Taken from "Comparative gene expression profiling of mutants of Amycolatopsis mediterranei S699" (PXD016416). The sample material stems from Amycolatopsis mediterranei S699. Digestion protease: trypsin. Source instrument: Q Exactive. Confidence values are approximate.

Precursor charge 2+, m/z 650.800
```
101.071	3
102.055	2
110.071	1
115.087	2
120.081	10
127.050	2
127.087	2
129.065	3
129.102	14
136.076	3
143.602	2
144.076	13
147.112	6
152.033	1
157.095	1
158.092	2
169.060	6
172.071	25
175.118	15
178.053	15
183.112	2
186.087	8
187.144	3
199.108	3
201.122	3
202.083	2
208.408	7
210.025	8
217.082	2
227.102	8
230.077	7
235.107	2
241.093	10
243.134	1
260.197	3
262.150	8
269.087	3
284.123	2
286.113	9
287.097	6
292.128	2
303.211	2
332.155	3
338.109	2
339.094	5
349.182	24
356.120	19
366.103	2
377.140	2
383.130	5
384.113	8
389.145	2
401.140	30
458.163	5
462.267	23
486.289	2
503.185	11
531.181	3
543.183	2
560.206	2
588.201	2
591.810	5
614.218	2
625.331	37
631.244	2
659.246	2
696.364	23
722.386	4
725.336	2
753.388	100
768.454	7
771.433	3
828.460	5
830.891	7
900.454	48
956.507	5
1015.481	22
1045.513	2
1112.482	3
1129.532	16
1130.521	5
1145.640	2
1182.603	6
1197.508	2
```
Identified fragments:
175.12	y1 +R
262.15	y2 +S
349.18	y3 +S
462.27	y4 +L
625.33	y5 +Y
696.36	y6 +A
753.39	y7 +G
900.45	y8 +F
1015.48	y9 +D
1129.53	y10 +N
172.07	b2 +(+57.02)-GG
286.11	b3 +N
401.14	b4 +D
158.09	y1-NH3
332.16	y3-NH3
269.09	b3-NH3
383.13	b4-H2O
384.11	b4-NH3
531.18	b5-NH3
588.20	b6-NH3
659.25	b7-NH3
144.08	a2
101.07	internal GA-CO
129.07	internal GA
183.11	internal LS-H2O
201.12	internal LS
202.08	internal ND-CO
230.08	internal ND
235.11	internal AY
287.10	internal GND
292.13	internal GAY
120.08	imm(F)
136.08	imm(Y)
Rank 1: (+57.02)-GGNDFGAYLSSR - low, 40%; or anything else - low, 60%
Precursor neutral mass: 1299.585 Da